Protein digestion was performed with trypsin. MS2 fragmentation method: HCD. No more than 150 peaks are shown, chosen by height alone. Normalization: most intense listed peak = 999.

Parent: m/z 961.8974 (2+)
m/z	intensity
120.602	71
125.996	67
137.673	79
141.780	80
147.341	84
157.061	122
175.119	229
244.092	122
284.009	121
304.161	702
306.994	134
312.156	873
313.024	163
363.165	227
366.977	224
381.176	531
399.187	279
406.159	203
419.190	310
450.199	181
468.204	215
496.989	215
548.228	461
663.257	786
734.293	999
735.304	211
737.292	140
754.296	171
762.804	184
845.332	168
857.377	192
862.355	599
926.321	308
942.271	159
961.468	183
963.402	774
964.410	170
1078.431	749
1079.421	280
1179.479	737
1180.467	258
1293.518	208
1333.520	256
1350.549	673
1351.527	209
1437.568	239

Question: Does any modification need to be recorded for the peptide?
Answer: Yes (cyclisation to pyroglutamate on the N-terminus).

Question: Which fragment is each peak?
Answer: 175.119 [y1]; 304.161 [y2]; 419.190 [y3]; 548.228 [y4]; 663.257 [y5]; 734.293 [y6]; 862.355 [y7]; 1078.431 [y9]; 1179.479 [y10]; 1293.518 [y11]; 1350.549 [y12]; 1437.568 [y13]; 762.804 [y14++]; 312.156 [b3]; 399.187 [b4]; 845.332 [y7-NH3]; 1333.520 [y12-NH3]; 754.296 [y14-NH3++]; 381.176 [b4-H2O]; 468.204 [b5-H2O]

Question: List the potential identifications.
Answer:
1) [-17.0265]-QLSSSSGNTDTQADEDER (99%)

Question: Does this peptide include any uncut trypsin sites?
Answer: The peptide contains none.

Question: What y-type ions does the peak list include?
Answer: y1, y2, y3, y4, y5, y6, y7, y9, y10, y11, y12, y13 and y14.

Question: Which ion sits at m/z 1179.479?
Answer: m/z 1179.479 is identified as y10, representing the last 10 residues (TDTQADEDER), charge 1+.